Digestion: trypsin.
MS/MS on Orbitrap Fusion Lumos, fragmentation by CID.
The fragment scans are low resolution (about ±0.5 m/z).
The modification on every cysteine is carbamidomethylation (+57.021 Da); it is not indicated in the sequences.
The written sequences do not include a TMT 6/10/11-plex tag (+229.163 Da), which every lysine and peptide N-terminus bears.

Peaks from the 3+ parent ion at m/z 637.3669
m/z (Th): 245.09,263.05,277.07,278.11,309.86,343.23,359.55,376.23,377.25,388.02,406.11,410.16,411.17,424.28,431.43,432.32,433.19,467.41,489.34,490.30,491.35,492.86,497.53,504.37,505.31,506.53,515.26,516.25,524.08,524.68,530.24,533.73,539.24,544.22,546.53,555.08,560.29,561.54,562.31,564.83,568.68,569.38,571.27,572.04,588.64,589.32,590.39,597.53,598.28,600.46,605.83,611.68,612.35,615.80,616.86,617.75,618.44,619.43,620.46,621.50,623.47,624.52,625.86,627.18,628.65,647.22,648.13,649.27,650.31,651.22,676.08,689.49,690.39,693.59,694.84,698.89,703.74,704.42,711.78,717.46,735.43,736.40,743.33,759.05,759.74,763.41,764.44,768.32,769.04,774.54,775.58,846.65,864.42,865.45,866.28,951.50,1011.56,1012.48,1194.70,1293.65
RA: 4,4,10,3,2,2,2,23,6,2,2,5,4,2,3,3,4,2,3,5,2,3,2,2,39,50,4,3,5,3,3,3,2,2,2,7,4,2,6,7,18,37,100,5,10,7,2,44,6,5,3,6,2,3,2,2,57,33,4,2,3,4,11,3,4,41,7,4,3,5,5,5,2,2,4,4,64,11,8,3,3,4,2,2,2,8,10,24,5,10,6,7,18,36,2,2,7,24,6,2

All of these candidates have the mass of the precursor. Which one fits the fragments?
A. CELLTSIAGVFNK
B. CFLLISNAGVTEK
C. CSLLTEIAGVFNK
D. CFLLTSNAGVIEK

Answer: D (CFLLTSNAGVIEK).

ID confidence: 0.99
Peak identities: y1 (376.23), y1 13C (377.25), y2 (505.31), b8^2 (568.68), b9-H2O^2 or b9-NH3^2 (588.64), b9^2 (597.53), y3 (618.44), b10^2 (647.22), b11^2 (703.74), y4 (717.46), b4 (763.41), b12^2 (768.32), y5 (774.54), y5 13C (775.58), b5 (864.42), b6 (951.50)